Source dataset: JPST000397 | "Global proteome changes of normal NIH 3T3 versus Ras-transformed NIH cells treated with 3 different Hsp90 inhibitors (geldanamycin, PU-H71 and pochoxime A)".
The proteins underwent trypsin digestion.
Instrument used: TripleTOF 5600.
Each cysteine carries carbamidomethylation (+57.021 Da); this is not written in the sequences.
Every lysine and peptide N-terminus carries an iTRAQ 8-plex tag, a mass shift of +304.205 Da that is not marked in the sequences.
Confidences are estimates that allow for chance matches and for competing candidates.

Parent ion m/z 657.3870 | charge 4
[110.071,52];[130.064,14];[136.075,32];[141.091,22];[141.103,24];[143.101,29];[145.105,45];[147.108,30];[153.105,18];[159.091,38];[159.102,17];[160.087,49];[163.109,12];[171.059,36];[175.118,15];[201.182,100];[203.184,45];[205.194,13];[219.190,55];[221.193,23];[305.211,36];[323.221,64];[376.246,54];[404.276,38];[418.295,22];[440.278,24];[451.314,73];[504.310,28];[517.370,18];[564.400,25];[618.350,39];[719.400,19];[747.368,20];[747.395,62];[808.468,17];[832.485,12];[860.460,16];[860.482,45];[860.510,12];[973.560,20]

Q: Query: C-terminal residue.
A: Lysine, i.e. K.

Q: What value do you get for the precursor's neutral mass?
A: 2625.519 Da, from (m/z − 1.00728) × 4.

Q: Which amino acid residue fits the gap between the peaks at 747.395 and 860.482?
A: The observed gap, 113.087, agrees with the residue mass of leucine or isoleucine (L/I), 113.084.

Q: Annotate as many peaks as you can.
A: 451.31 = y1 +K | 564.40 = y2 +L | 808.47 = y4 +DE | 376.25 = b1 +A | 504.31 = b2 +Q | 618.35 = b3 +N | 747.40 = b4 +E | 860.48 = b5 +L | 973.56 = b6 +I | 719.40 = a4 | 832.49 = a5 | 159.09 = Imm-W | 305.21 = cleaved tag

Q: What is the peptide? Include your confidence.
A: AQNELIWNIKDELK - almost certain